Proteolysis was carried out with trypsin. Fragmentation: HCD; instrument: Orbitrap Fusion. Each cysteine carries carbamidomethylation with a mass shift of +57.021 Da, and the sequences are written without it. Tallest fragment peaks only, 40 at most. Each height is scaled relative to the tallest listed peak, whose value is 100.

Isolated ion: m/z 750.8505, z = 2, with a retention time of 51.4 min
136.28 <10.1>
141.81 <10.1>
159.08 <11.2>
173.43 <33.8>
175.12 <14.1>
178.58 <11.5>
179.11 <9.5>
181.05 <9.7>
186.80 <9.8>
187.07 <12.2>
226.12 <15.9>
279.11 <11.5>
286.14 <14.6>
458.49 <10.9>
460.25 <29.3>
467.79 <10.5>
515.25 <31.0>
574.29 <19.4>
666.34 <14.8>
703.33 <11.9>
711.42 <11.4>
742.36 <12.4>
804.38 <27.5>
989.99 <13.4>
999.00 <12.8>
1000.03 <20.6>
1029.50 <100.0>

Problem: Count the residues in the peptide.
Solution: Residues: 14.

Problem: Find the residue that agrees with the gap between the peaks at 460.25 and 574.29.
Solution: They sit 114.04 apart, and that matches asparagine (N) (residue mass 114.04).

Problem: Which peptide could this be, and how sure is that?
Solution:
1. GEIGDPQTENPSTR, high

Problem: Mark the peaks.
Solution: 159.08: a2 | 175.12: y1 | 187.07: b2 | 226.12: int. PQ | 286.14: int. IGD | 460.25: y4 | 515.25: y9^2 | 574.29: y5 | 703.33: y6 | 804.38: y7 | 1029.50: y9

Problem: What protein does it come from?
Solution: Rho GTPase-activating protein 21 (ARHGAP21, Q5T5U3), residues 1868 to 1881.

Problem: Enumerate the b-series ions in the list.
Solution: b2.

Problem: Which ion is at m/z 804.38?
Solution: m/z 804.38 is labelled y7, which refers to the last 7 residues (TENPSTR), charge 1+.